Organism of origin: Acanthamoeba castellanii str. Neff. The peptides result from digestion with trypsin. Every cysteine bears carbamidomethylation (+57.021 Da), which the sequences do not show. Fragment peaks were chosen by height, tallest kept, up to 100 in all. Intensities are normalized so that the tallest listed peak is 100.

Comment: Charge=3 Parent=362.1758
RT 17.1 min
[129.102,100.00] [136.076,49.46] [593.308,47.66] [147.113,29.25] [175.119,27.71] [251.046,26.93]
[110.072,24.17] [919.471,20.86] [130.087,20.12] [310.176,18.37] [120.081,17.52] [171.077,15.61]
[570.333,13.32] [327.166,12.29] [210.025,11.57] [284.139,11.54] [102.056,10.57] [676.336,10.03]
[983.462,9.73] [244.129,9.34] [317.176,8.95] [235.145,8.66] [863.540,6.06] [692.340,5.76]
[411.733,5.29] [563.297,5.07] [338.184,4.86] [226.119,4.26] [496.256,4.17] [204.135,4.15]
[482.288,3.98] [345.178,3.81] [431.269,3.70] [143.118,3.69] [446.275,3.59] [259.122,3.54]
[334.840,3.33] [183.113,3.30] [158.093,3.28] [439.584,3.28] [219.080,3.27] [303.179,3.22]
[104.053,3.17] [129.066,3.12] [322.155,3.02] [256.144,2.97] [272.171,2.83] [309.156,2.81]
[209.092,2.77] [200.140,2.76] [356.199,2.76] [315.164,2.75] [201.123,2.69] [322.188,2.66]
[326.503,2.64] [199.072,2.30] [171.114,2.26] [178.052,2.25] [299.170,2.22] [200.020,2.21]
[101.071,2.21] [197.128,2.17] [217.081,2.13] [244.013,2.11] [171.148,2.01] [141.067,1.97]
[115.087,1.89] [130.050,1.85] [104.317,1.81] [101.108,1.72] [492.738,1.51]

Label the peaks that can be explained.
101.108,K immonium
104.053,M immonium
129.102,y1-H2O
130.087,y1-NH3
136.076,Y immonium
147.113,y1
199.072,b2-H2O
217.081,b2
310.176,y2
327.166,b3-H2O
345.178,b3
496.256,y3
593.308,y4
919.471,y7-CH4SO
983.462,y7

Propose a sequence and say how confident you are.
{"TDKM[Oxidation]PWYK": "secure"}